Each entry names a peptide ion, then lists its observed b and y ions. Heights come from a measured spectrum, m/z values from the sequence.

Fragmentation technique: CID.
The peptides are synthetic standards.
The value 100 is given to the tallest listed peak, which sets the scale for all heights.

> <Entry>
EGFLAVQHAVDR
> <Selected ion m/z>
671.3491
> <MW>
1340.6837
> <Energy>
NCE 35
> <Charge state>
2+
|| mass || Abundance || annotation ||
|| 290.146 || 8 || y2 ||
|| 334.140 || 15 || b3 ||
|| 363.188 || 1 || y6++ ||
|| 389.214 || 16 || y3 ||
|| 412.722 || 6 || y7++ ||
|| 447.224 || 3 || b4 ||
|| 448.241 || 17 || y8++ ||
|| 460.251 || 36 || y4 ||
|| 477.246 || 1 || b9++ ||
|| 504.783 || 39 || y9++ ||
|| 518.261 || 15 || b5 ||
|| 526.780 || 1 || b10++ ||
|| 578.317 || 20 || y10++ ||
|| 584.293 || 1 || b11++ ||
|| 597.310 || 76 || y5 ||
|| 606.828 || 31 || y11++ ||
|| 617.329 || 13 || b6 ||
|| 725.369 || 96 || y6 ||
|| 745.388 || 7 || b7 ||
|| 824.437 || 100 || y7 ||
|| 882.447 || 16 || b8 ||
|| 895.474 || 90 || y8 ||
|| 953.484 || 11 || b9 ||
|| 1008.559 || 18 || y9 ||
|| 1052.552 || 11 || b10 ||
|| 1155.627 || 1 || y10 ||
|| 1167.579 || 20 || b11 ||
|| 1212.648 || 1 || y11 ||

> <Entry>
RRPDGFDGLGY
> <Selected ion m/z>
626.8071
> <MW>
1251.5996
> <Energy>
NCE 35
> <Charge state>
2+
|| mass || Abundance || annotation ||
|| 182.081 || 1 || y1 ||
|| 239.103 || 2 || y2 ||
|| 291.659 || 1 || b5++ ||
|| 313.210 || 2 || b2 ||
|| 352.187 || 1 || y3 ||
|| 365.193 || 2 || b6++ ||
|| 409.208 || 2 || y4 ||
|| 410.262 || 1 || b3 ||
|| 422.707 || 100 || b7++ ||
|| 451.217 || 2 || b8++ ||
|| 507.759 || 4 || b9++ ||
|| 524.235 || 1 || y5 ||
|| 525.289 || 23 || b4 ||
|| 536.270 || 6 || b10++ ||
|| 582.311 || 1 || b5 ||
|| 671.304 || 1 || y6 ||
|| 728.325 || 8 || y7 ||
|| 729.379 || 2 || b6 ||
|| 843.352 || 1 || y8 ||
|| 844.406 || 3 || b7 ||
|| 901.427 || 1 || b8 ||
|| 940.405 || 2 || y9 ||
|| 1014.512 || 1 || b9 ||
|| 1071.533 || 1 || b10 ||
|| 1096.506 || 1 || y10 ||

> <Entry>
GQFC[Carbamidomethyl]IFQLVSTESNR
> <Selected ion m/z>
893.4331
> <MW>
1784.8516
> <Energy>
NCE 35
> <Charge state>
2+
|| mass || Abundance || annotation ||
|| 289.162 || 1 || y2 ||
|| 333.156 || 1 || b3 ||
|| 376.194 || 10 || y3 ||
|| 453.238 || 1 || y8++ ||
|| 493.186 || 2 || b4 ||
|| 505.237 || 14 || y4 ||
|| 517.267 || 1 || y9++ ||
|| 606.270 || 26 || b5 ||
|| 606.284 || 26 || y5 ||
|| 647.344 || 1 || y11++ ||
|| 693.316 || 100 || y6 ||
|| 727.359 || 2 || y12++ ||
|| 753.339 || 7 || b6 ||
|| 792.385 || 37 || y7 ||
|| 800.893 || 13 || y13++ ||
|| 881.397 || 7 || b7 ||
|| 905.469 || 21 || y8 ||
|| 994.482 || 20 || b8 ||
|| 1033.527 || 18 || y9 ||
|| 1093.550 || 59 || b9 ||
|| 1180.582 || 42 || b10 ||
|| 1180.596 || 42 || y10 ||
|| 1281.630 || 4 || b11 ||
|| 1293.680 || 7 || y11 ||
|| 1410.672 || 4 || b12 ||
|| 1453.710 || 5 || y12 ||
|| 1497.704 || 2 || b13 ||
|| 1600.779 || 2 || y13 ||
|| 1611.747 || 1 || b14 ||

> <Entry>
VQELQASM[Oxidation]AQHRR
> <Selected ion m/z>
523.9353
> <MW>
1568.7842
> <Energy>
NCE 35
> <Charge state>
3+
|| mass || Abundance || annotation ||
|| 175.119 || 1 || y1 ||
|| 228.134 || 8 || b2 ||
|| 298.672 || 1 || y4++ ||
|| 331.220 || 1 || y2 ||
|| 334.191 || 1 || y5++ ||
|| 357.177 || 4 || b3 ||
|| 451.225 || 40 || y7++ ||
|| 470.261 || 2 || b4 ||
|| 486.743 || 3 || y8++ ||
|| 550.773 || 9 || y9++ ||
|| 598.320 || 1 || b5 ||
|| 607.315 || 17 || y10++ ||
|| 620.293 || 1 || b11++ ||
|| 669.357 || 1 || b6 ||
|| 671.836 || 100 || y11++ ||
|| 698.344 || 1 || b12++ ||
|| 735.865 || 12 || y12++ ||
|| 814.410 || 1 || y6 ||
|| 901.442 || 1 || y7 ||
|| 903.424 || 1 || b8 ||